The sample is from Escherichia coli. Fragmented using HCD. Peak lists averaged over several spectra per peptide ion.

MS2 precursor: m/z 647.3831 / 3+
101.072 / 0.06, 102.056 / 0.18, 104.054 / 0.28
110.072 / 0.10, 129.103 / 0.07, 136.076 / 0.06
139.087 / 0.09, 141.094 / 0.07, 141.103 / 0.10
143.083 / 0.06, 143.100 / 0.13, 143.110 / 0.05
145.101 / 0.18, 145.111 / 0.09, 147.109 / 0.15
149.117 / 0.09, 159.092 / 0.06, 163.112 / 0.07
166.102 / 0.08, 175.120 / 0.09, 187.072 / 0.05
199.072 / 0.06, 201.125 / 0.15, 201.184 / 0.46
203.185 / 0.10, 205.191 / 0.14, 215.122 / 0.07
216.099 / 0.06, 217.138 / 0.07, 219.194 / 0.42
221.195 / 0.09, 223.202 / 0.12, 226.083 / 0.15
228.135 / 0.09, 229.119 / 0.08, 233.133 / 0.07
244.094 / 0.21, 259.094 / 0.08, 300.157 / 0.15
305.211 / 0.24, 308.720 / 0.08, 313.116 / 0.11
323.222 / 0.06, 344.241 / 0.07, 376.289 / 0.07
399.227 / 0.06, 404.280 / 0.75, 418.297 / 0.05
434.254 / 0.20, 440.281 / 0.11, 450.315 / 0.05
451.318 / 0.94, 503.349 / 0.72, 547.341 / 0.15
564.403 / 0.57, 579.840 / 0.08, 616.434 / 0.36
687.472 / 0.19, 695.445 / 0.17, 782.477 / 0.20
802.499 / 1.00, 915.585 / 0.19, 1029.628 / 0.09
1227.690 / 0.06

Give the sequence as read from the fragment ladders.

A precursor at m/z 647.3831 with charge 3+ means a neutral mass of 1939.127 Da.

Take water plus a proton (19.018) as the start and read the y series from the C-terminus:
y1 451.318: +432.300 = K(+304.21)
y2 564.403: +113.085 = L/I
y3 695.445: +131.042 = M
y4 782.477: +87.032 = S
Step from the final y ion to the whole peptide (MH+): 1157.66 = residues not identified by this step

b ladder, read from the N-terminal end, beginning with a proton (1.007):
b1 404.280: +403.273 = V with the terminal +304.21
b2 503.349: +99.069 = V
b3 616.434: +113.085 = L/I
b4 687.472: +71.038 = A
b5 802.499: +115.027 = D
b6 915.585: +113.086 = L/I
b7 1029.628: +114.043 = N

Between the cleavages of b 1029.628 and y 782.477, by the precursor mass: 129.04 = E

The matched peptide reads (itraq8)-VVLADINESMLK(itraq8) and has a calculated mass of 1939.127 Da. The ladders do not distinguish L from I.

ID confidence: 99%
Fragment ions:
* 102.056 = E immonium
* 104.054 = M immonium
* 187.072 = int. AD
* 201.125 = int. DI-CO
* 216.099 = int. NE-CO
* 226.083 = int. NE-H2O
* 228.135 = int. IN
* 229.119 = int. DI
* 244.094 = int. NE
* 300.157 = int. LAD
* 305.211 = intact tag
* 376.289 = a1
* 399.227 = int. VLAD
* 404.280 = b1
* 451.318 = y1
* 503.349 = b2
* 564.403 = y2
* 616.434 = b3
* 687.472 = b4
* 695.445 = y3
* 782.477 = y4
* 802.499 = b5
* 915.585 = b6
* 1029.628 = b7
* 1227.690 = b9-H2O